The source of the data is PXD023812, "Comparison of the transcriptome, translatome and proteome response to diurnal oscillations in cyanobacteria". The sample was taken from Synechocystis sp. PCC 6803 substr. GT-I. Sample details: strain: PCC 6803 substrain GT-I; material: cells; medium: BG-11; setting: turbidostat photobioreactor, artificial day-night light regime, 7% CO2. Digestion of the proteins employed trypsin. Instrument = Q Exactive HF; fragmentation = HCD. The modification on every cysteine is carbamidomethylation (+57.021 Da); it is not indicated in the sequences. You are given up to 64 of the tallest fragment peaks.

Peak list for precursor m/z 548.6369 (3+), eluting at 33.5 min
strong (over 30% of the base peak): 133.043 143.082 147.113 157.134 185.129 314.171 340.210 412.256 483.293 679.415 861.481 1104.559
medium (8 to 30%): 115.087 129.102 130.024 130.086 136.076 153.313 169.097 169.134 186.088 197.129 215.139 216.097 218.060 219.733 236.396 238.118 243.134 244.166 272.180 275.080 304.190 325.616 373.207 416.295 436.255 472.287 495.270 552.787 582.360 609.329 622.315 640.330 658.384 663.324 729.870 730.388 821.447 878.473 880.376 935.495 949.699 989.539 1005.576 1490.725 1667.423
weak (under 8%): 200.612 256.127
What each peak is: y1 147.113, y3 416.295, y8 861.481, y9 989.539, y9²⁺ 495.270, y10 1104.559, y10²⁺ 552.787, y11²⁺ 609.329, y13²⁺ 730.388, b2 185.129, b3 314.171, y1-H2O 129.102, y1-NH3 130.086, a2 157.134
Match: IAELIN(deam)QGATTDRIK
Reliability: secure
Formula: C70H122N20O25; Mass error: -0.1 ppm; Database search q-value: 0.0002